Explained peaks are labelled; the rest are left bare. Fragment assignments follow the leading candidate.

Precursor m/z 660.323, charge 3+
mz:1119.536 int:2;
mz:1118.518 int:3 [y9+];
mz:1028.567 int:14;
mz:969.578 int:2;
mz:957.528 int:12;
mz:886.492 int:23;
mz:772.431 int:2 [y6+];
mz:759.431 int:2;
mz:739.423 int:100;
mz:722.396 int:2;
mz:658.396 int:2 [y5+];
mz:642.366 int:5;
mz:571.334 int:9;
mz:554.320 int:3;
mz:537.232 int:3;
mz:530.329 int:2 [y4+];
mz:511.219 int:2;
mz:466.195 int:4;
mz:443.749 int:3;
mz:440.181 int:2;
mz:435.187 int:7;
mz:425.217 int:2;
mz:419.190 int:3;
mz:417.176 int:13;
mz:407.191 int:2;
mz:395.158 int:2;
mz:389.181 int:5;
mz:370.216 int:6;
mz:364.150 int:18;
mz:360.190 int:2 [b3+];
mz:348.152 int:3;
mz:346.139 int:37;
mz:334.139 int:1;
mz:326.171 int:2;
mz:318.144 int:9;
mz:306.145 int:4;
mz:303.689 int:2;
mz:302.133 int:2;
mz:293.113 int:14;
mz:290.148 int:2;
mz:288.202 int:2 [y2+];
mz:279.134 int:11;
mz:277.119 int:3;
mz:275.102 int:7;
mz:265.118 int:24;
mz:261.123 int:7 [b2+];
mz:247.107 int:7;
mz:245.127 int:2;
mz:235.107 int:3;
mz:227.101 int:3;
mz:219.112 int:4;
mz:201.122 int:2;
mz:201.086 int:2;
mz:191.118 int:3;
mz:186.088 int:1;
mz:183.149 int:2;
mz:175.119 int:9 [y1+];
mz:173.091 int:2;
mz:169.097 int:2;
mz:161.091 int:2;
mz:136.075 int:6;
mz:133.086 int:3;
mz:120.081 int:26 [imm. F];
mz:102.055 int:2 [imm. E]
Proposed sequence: [Acetyl]-AFVTTAEVC[Carbamidomethyl]DANQELIR [90%]
Chemical formula: C84H135N23O30S
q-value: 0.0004
Species: Arabidopsis thaliana
Observed mass: 1977.947 Da
Probably mixed in: EYAAFPAPWLR/2 at m/z 660.84, with b2+ 293.113, b3+ 364.150, b4+ 435.187, y4+ 571.334, y6+ 739.423, y7+ 886.492, y8+ 957.528, y9+ 1028.567

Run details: The sample derives from Arabidopsis thaliana. Sample details: material: anthers; time: flower stage 12-15; genotype: wild type; extract: anti-FLAG immunoprecipitation. Cleaved with trypsin. Data were collected with HCD fragmentation on LTQ.